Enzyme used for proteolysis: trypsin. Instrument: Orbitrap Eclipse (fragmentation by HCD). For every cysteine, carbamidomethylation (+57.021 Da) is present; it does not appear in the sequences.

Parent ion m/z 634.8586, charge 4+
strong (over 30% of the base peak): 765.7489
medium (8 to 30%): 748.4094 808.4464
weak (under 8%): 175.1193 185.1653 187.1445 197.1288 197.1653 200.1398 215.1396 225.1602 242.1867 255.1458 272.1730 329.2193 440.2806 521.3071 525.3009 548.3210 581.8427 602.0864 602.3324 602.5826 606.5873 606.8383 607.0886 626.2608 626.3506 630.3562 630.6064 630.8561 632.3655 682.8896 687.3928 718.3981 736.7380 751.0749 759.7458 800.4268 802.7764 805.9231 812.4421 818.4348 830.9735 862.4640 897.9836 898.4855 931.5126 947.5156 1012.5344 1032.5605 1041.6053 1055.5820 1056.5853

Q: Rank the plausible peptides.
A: LKSGTRVALDMTTLTIMRYLPR, high, 99%

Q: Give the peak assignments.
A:
175.1193 → y(1)
272.1730 → y(2)
548.3210 → y(4)
525.3009 → y(8)(2+)
581.8427 → y(9)(2+)
632.3655 → y(10)(2+)
682.8896 → y(11)(2+)
748.4094 → y(12)(2+)
805.9231 → y(13)(2+)
862.4640 → y(14)(2+)
897.9836 → y(15)(2+)
947.5156 → y(16)(2+)
736.7380 → y(19)(3+)
765.7489 → y(20)(3+)
808.4464 → y(21)(3+)
606.5873 → y(21)(4+)
242.1867 → b(2)
329.2193 → b(3)
1041.6053 → b(10)
521.3071 → b(10)(2+)
255.1458 → y(2)-17
687.3928 → y(5)-17
818.4348 → y(6)-17
931.5126 → y(7)-17
1032.5605 → y(8)-17
225.1602 → b(2)-17
630.3562 → prec-18(4+)
630.6064 → prec-17(4+)
187.1445 → int(TL-28)
197.1288 → int(TL-18)
215.1396 → int(TL)
606.8383 → y(21)(4+) isotope
607.0886 → y(21)(4+) 2nd isotope
630.8561 → prec-17(4+) isotope
898.4855 → y(15)(2+) isotope